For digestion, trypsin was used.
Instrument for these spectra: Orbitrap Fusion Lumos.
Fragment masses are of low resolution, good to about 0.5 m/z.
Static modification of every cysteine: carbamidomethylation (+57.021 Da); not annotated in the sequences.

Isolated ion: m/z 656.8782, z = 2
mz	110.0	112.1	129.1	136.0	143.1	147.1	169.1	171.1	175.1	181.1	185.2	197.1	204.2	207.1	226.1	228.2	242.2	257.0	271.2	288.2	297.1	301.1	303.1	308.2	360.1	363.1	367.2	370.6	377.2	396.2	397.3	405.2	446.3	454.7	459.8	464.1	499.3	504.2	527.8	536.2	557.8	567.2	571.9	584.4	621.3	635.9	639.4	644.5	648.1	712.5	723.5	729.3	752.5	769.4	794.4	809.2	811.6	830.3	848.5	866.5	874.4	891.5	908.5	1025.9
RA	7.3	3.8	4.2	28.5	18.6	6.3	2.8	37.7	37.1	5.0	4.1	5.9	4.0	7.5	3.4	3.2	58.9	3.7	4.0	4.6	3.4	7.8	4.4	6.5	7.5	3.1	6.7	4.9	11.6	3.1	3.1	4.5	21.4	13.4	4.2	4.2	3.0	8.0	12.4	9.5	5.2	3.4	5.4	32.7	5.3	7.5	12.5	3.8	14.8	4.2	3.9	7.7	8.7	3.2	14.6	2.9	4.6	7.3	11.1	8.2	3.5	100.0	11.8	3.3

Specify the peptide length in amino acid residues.
Residue count: 12.

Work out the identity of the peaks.
  175.1 y1 +R
  288.2 y2 +L
  584.4 y5 +PAQ
  811.6 y7 +AR
  908.5 y8 +P
  454.7 y8^2
  536.2 y9^2 +Y
  571.9 y10^2 +A
  171.1 b2 +GL
  242.2 b3 +A
  405.2 b4 +Y
  729.3 b7 +PAR
  271.2 y2-NH3
  723.5 y6-NH3
  794.4 y7-NH3
  891.5 y8-NH3
  712.5 b7-NH3
  143.1 a2
  377.2 a4
  648.1 p-H2O^2
  136.0 imm. Y

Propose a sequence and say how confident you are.
GLAYPARPAQLR (confidence 99%)

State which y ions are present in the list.
y1, y2, y5, y7, y8, y9 and y10.